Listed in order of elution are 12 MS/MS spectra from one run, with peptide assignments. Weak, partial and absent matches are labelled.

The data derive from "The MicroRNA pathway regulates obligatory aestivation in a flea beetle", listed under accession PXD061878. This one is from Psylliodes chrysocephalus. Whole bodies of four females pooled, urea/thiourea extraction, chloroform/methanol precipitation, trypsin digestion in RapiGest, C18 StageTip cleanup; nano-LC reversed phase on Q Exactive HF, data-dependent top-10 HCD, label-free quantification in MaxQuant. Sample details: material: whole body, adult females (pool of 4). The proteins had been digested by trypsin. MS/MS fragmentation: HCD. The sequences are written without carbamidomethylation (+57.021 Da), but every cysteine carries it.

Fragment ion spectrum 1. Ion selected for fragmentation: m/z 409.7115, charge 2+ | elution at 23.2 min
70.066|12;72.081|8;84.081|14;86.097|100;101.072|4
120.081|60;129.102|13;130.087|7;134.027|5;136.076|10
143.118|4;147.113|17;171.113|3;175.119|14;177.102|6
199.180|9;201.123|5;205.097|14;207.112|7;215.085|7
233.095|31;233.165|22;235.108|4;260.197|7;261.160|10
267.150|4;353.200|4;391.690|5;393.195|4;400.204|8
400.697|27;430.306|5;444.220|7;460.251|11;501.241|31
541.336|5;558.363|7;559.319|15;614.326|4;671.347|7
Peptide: FGIGGPDR - 90%
Modified residues: none; Formula: C36H55N11O11; Intensity explained: 49%; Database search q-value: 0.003
Explained peaks:
  86.097 imm. L/I
  120.081 imm. F
  501.241 y5
  205.097 b2
  175.119 y1
  70.066 imm. P
  671.347 y7
  444.220 y4
  177.102 a2
  143.118 internal GI-28
  614.326 y6
  171.113 internal GI

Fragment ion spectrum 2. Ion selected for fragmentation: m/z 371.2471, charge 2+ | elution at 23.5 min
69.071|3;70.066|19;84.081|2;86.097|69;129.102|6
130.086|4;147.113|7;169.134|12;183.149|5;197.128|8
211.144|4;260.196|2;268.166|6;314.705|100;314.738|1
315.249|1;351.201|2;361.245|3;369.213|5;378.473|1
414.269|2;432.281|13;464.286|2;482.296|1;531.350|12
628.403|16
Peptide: IPVATLK - 95%
Modified residues: none; Formula: C35H64N8O9; Intensity explained: 97%; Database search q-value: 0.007
Explained peaks:
  314.705 y6^2
  86.097 imm. L/I
  70.066 imm. P
  628.403 y6
  432.281 y4
  169.134 internal PV-28
  531.350 y5
  197.128 internal PV
  147.113 y1
  129.102 y1-18
  268.166 internal PVA
  369.213 internal PVAT
  183.149 a2
  130.086 y1-17
  211.144 b2
  361.245 y3
  464.286 b5-18
  84.081 imm. K-17
  260.196 y2
  414.269 y4-18
  482.296 b5

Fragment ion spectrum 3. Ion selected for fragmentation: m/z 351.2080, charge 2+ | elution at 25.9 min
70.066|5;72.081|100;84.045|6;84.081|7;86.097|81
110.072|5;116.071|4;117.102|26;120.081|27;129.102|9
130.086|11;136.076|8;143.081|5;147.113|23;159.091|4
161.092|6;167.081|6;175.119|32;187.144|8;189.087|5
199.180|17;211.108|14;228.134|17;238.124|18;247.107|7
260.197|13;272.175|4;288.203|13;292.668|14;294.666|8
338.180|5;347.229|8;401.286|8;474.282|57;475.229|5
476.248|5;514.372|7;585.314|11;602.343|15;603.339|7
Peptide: none found

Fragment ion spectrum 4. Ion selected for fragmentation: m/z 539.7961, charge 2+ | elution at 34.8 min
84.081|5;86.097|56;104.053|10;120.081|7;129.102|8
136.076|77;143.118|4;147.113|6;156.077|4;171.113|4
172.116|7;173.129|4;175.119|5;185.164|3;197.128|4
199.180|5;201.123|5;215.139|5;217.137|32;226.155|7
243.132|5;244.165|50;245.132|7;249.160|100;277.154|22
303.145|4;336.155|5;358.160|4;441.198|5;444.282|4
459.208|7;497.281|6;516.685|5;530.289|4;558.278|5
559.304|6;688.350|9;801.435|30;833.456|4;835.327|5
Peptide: no confident match

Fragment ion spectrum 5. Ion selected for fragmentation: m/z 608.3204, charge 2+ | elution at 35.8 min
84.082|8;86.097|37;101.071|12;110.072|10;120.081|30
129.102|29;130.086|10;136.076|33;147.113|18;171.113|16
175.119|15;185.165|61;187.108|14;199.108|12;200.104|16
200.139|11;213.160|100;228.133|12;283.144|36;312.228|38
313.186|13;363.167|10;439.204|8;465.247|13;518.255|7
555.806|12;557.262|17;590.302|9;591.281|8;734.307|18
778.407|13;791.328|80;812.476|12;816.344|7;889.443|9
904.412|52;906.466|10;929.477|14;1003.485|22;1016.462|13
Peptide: VLVIGGGPCGMR - 90%
Modified residues: only the fixed ones; Formula: C51H90N16O14S2; Intensity explained: 52%; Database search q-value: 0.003
Explained peaks:
  213.160 b2
  791.328 y8
  185.165 a2
  904.412 y9
  312.228 b3
  86.097 imm. L/I
  1003.485 y10
  734.307 y7
  171.113 internal IG
  175.119 y1
  228.133 internal IGG

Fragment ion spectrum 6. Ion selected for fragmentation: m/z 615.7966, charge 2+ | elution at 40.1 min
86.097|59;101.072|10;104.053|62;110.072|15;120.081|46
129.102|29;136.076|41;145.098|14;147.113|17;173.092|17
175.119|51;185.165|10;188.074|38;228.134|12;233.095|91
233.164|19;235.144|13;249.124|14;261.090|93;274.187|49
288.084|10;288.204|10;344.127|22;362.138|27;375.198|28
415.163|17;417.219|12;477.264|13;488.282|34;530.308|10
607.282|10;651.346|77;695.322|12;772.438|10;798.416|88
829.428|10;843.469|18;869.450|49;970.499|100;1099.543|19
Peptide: METAFFLSER - 70%; MEATFFLSER - 5%
These differ by one swap of neighbours.
Explained peaks, taking the likeliest candidate:
  970.499 y8
  261.090 b2
  233.095 a2
  798.416 y6
  651.346 y5
  104.053 imm. M
  86.097 imm. L/I
  175.119 y1
  869.450 y7
  120.081 imm. F
  362.138 b3
  344.127 b3-18
  1099.543 y9
  173.092 internal TA
  415.163 b4-18
  145.098 internal TA-28
  607.282 precursor-17^2

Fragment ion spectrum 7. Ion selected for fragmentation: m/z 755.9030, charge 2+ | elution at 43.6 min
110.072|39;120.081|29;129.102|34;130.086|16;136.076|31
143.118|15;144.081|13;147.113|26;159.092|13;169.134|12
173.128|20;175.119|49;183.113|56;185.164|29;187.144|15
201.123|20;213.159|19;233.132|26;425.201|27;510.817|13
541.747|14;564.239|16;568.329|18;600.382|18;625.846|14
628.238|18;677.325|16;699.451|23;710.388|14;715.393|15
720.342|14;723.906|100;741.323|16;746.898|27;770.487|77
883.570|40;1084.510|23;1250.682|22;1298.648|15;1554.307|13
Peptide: IVTLSTGATLEYDK - 60%
Explained peaks:
  129.102 y1-18
  136.076 imm. Y
  185.164 a2
  425.201 y3
  746.898 precursor-18^2
  147.113 y1
  1084.510 y10
  213.159 b2
  130.086 y1-17
  1298.648 y12

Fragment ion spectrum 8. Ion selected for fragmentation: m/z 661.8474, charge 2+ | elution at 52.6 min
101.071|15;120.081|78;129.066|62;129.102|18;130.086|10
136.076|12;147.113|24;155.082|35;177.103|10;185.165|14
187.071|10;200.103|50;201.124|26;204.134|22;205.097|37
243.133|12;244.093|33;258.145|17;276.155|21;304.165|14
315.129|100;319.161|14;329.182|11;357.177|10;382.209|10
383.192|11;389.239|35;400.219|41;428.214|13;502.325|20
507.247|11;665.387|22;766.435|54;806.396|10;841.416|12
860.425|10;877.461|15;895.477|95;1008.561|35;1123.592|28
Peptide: not identified

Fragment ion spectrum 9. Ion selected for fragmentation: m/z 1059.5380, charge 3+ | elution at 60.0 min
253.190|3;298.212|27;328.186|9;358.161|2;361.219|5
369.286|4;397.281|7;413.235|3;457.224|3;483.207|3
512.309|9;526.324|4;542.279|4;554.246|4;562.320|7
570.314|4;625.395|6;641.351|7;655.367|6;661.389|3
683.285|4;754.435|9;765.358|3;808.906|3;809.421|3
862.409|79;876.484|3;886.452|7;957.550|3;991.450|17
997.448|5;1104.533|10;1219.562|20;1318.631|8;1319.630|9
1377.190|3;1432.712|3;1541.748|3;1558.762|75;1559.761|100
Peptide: none found

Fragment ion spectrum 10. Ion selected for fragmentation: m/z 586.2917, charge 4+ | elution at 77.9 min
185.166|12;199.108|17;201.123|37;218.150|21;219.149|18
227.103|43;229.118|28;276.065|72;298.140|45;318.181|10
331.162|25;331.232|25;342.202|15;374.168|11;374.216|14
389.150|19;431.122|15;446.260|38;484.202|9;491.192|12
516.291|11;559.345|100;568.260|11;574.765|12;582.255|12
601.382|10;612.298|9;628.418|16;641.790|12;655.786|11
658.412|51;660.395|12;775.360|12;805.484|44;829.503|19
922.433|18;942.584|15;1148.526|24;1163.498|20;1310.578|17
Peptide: no confident match

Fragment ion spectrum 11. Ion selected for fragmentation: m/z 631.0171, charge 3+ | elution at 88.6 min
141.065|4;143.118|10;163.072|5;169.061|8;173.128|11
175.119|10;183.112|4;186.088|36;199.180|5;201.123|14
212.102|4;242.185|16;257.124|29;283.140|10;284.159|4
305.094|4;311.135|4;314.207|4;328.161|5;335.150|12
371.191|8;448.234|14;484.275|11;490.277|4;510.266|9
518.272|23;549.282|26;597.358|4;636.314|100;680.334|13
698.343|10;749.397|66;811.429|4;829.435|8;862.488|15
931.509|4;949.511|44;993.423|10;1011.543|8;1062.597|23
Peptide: ANAASISTIISLLSTLCR - 99%
Modified residues: only the fixed ones; Formula: C80H143N23O27S; Intensity explained: 77%; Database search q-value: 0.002
Explained peaks:
  636.314 y5
  749.397 y6
  949.511 y8
  186.088 b2
  257.124 b3
  549.282 y4
  1062.597 y9
  862.488 y7
  201.123 internal SI
  448.234 y3
  335.150 y2
  173.128 internal SI-28
  175.119 y1
  698.343 b8-18
  510.266 b6-18
  169.061 b2-17
  829.435 b9
  1011.543 b11-18
  328.161 b4
  314.207 internal IIS
  811.429 b9-18
  311.135 b4-17
  183.112 internal SI-18
  931.509 y8-18

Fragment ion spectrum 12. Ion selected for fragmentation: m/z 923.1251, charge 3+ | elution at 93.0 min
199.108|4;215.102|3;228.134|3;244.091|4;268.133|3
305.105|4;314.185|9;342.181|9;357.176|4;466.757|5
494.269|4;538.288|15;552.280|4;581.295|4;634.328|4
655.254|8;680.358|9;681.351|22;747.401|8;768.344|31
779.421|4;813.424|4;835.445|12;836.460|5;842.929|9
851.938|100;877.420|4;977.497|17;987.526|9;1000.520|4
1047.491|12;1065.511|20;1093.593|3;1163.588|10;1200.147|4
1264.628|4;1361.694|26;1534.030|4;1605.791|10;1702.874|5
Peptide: DDPPTELPSLPPFPTSVTELWDSVK - 90%
Modified residues: none; Formula: C127H191N27O42; Intensity explained: 75%; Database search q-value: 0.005
Explained peaks:
  851.938 y15^2
  768.344 b7
  1361.694 y12
  681.351 y12^2
  1065.511 b10
  977.497 y8
  538.288 internal PPTEL
  1047.491 b10-18
  1605.791 y14
  1163.588 y10
  342.181 internal PPF
  842.929 y15-18^2
  655.254 b6
  747.401 y6
  1702.874 y15
  1000.520 y18^2
  634.328 y5
  1264.628 y11
  199.108 internal PT